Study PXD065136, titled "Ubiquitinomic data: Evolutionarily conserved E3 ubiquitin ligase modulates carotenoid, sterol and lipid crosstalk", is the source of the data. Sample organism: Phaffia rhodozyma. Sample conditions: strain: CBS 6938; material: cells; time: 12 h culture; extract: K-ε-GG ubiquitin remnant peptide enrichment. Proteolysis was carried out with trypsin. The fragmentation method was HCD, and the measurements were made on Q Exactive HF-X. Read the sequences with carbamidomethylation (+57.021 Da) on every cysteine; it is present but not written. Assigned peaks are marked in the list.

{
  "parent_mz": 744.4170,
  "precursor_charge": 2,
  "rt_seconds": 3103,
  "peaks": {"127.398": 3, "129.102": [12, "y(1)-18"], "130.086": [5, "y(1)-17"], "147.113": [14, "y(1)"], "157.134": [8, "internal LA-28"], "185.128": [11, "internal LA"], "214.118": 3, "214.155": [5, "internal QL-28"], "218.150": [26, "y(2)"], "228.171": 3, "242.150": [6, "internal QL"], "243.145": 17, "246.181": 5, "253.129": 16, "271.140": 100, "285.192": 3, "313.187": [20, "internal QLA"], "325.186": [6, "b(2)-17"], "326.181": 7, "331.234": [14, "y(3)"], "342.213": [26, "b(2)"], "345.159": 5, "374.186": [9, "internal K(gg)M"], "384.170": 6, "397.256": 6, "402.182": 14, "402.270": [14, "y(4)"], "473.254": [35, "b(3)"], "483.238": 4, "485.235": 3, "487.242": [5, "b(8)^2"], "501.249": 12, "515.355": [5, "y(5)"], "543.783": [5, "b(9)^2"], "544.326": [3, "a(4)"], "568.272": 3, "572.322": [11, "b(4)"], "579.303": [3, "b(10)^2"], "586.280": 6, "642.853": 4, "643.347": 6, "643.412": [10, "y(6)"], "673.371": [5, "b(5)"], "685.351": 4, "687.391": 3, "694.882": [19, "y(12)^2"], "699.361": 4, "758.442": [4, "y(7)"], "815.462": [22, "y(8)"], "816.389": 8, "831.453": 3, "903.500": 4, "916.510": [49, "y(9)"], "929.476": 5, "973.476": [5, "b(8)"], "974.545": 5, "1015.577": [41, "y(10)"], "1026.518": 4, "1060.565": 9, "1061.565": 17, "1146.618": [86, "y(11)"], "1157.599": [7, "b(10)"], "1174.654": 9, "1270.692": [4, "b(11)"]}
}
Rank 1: VK(gg)MVTGDQLAIAK
Estimated confidence: high
Chemical formula: C64H114N18O20S | Precursor error: +1.1 ppm | Explained intensity: 62% | Neutral mass: 1486.819 Da | Order taken from the database: none